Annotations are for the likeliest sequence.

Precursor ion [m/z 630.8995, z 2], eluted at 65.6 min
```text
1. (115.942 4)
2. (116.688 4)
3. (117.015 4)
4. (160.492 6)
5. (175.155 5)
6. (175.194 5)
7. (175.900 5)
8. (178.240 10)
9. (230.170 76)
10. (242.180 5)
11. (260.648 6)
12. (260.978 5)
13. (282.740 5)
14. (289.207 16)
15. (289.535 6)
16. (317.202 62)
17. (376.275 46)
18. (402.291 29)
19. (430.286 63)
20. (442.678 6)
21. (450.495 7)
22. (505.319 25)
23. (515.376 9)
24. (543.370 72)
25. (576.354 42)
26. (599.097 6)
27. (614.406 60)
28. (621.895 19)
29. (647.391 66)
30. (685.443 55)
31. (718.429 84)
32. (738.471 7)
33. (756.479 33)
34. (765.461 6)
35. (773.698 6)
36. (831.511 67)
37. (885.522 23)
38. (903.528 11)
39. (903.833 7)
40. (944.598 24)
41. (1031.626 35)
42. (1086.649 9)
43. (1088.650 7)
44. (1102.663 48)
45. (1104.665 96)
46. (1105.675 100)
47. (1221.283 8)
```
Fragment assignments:
230.170: whole tag
289.207: a1
317.202: b1
376.275: y1
402.291: a2
430.286: b2
505.319: y2
515.376: a3
543.370: b3
576.354: y3
614.406: b4
621.895: prec-H2O(2+)
647.391: y4
685.443: b5
718.429: y5
738.471: b6-H2O
756.479: b6
831.511: y6
885.522: b7
944.598: y7
Call: [TMT6plex]-SILAAAEK[TMT6plex], probability 0.99
Mods: a TMT 6/10/11-plex tag on the N-terminus and a TMT 6/10/11-plex tag on K8 | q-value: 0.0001 | Observed mass: 1259.784 Da | Residues whose order the peaks leave open: none

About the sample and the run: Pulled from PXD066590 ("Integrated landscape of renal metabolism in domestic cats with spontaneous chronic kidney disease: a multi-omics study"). Species: Felis catus. Sample details: material: kidney medulla. The peptides come from proteins digested with trypsin. The data come from Orbitrap Fusion Lumos.